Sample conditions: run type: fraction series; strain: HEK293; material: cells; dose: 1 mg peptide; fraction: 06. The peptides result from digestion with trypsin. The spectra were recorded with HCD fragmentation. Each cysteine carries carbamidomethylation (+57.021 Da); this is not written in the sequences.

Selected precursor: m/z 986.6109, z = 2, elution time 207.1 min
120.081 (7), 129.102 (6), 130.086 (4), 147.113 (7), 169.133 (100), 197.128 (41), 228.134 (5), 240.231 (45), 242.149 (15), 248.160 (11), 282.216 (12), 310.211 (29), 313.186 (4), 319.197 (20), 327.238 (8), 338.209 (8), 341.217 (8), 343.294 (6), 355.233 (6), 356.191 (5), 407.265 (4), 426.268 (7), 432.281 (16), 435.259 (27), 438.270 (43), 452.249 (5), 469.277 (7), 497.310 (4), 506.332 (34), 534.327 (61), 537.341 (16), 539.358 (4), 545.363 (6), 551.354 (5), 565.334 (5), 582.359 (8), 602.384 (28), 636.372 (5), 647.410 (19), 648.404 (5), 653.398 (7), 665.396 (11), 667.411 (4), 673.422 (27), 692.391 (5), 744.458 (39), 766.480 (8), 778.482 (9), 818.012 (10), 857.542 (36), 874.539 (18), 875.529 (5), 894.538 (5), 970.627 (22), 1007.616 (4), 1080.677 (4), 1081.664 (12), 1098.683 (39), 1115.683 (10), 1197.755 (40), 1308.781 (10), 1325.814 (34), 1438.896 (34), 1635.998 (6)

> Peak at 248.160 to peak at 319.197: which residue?
A difference of 71.037 is observed; it matches alanine (A), residue mass 71.037.

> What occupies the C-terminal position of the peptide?
K, lysine.

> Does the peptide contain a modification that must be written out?
Reportable modification: yes; cyclisation to pyroglutamate on the N-terminus.

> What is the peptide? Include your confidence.
(-17.03)-QILPVLQVQLLAAGLLATK (confidence 99%)

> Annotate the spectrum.
129.102 = y1-H2O; 130.086 = y1-NH3; 147.113 = y1; 197.128 = a2; 228.134 = int(QV); 242.149 = int(LQ); 248.160 = y2; 310.211 = a3; 313.186 = int(LAAG); 319.197 = y3; 338.209 = b3; 341.217 = int(VLQ); 355.233 = int(QLL); 356.191 = int(QVQ); 407.265 = a4; 426.268 = int(QLLA); 432.281 = y4; 435.259 = b4; 438.270 = int(PVLQ); 469.277 = int(LQVQ); 506.332 = a5; 534.327 = b5; 537.341 = int(PVLQV); 545.363 = y5; 602.384 = y6; 647.410 = b6; 665.396 = int(PVLQVQ); 673.422 = y7; 744.458 = y8; 818.012 = y16 2+; 857.542 = y9; 874.539 = b8; 970.627 = y10; 1080.677 = y11-H2O; 1081.664 = y11-NH3; 1098.683 = y11; 1115.683 = b10; 1197.755 = y12; 1308.781 = y13-NH3; 1325.814 = y13; 1438.896 = y14

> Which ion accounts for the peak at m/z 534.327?
The signal at m/z 534.327 is annotated b5: the first 5 residues (QILPV), charge 1+.